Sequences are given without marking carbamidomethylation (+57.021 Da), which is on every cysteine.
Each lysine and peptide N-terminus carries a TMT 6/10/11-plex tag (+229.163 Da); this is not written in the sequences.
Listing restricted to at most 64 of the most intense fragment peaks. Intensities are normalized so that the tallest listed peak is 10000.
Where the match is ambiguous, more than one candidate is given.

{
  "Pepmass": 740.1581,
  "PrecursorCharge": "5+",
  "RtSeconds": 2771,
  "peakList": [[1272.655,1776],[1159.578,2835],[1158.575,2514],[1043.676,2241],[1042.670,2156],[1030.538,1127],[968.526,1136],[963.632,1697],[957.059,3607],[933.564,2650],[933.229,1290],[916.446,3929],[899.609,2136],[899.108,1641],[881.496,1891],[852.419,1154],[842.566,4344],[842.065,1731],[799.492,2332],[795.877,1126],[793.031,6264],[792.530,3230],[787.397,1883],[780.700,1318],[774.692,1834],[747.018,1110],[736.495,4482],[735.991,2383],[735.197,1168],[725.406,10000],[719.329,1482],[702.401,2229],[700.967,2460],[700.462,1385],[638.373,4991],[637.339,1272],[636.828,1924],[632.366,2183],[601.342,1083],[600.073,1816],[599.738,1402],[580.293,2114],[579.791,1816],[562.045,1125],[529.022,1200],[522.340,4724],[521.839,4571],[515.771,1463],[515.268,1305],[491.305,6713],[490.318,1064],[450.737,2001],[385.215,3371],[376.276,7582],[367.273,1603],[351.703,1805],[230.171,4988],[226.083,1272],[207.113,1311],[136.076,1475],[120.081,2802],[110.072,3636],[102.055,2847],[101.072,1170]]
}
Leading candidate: MTVAHMWFDNQIHEADTTENQSGVSFDK [90%]
Calculated mass: 3695.7390 Da | Backbone bonds with an ion: 11 of 27 | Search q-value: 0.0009 | Precursor neutral mass: 3695.754 Da | Stretches of unproven order: M1-A4, W7-Q11, H13-Q21, G23-V24
Ion assignments: imm Q (101.072), imm E (102.055), imm H (110.072), imm F (120.081), intact tag (230.171), y1 (376.276), b5²⁺ (385.215), b6²⁺ (450.737), y2 (491.305), b4 (632.366), y3 (638.373), y4 (725.406), b11²⁺ (795.877), b12²⁺ (852.419), y6 (881.496), y7 (968.526)

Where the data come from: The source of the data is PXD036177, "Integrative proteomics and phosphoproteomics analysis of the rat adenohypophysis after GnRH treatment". In terms of species, the sample is from Rattus norvegicus. Sample details: material: adenohypophysis; multiplexed conditions: negative control and GnRH (gonadorelin) treated. Proteins were subjected to digestion with trypsin. Data were collected with HCD fragmentation on Q Exactive HF.